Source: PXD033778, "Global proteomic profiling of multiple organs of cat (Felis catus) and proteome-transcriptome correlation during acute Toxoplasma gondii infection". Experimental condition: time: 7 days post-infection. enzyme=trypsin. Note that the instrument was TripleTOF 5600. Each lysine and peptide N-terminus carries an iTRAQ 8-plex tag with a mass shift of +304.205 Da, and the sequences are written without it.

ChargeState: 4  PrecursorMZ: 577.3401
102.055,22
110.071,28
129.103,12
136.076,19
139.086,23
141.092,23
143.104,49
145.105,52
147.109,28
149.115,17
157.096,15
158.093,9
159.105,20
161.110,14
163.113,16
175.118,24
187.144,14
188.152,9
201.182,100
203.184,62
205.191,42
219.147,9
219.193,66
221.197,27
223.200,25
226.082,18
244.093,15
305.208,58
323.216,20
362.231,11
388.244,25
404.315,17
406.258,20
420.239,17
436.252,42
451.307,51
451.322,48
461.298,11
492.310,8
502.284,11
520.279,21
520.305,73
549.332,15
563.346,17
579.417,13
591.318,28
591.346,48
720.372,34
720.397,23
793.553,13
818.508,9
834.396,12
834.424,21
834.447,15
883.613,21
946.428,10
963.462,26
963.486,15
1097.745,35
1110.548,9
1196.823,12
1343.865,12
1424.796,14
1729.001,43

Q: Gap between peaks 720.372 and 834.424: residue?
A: The two peaks differ by 114.052; this matches asparagine (N), residue mass 114.043.

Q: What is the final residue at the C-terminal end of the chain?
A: Lysine (K).

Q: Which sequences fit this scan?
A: TNAENEFVTIKK
How sure: very high, 99%

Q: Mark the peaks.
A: 451.322: y1 | 883.613: y2 | 1097.745: y4 | 1196.823: y5 | 1343.865: y6 | 406.258: b1 | 520.305: b2 | 591.346: b3 | 720.372: b4 | 834.424: b5 | 963.462: b6 | 1110.548: b7 | 502.284: b2-H2O | 946.428: b6-NH3 | 492.310: a2 | 563.346: a3 | 102.055: Imm-E

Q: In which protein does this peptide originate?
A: Keratin, type II cytoskeletal 1 (KRT1, P04264, Homo sapiens), residues 278 to 289.